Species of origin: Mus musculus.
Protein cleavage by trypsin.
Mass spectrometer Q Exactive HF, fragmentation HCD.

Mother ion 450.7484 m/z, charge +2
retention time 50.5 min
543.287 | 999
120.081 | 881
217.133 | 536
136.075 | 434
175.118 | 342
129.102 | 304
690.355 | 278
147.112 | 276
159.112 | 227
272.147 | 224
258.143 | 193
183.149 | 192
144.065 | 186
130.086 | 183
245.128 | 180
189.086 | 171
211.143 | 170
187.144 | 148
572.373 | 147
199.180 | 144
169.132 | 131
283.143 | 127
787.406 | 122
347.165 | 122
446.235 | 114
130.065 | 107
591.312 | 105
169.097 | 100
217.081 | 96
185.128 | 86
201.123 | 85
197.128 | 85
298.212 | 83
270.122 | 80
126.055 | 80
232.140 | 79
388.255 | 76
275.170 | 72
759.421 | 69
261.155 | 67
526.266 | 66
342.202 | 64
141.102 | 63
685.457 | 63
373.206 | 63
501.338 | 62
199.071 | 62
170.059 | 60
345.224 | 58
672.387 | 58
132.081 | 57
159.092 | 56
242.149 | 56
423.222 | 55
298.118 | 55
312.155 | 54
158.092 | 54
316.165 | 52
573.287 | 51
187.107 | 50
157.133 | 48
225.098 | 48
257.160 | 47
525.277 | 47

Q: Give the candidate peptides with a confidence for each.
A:
1) LPFPVGDR | 99%

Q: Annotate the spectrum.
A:
543.29	y5
120.08	immonium F
175.12	y1
690.36	y6
272.15	y5++
183.15	a2
211.14	b2
787.41	y7
347.17	y3
446.24	y4
526.27	y5-NH3
158.09	y1-NH3
525.28	y5-H2O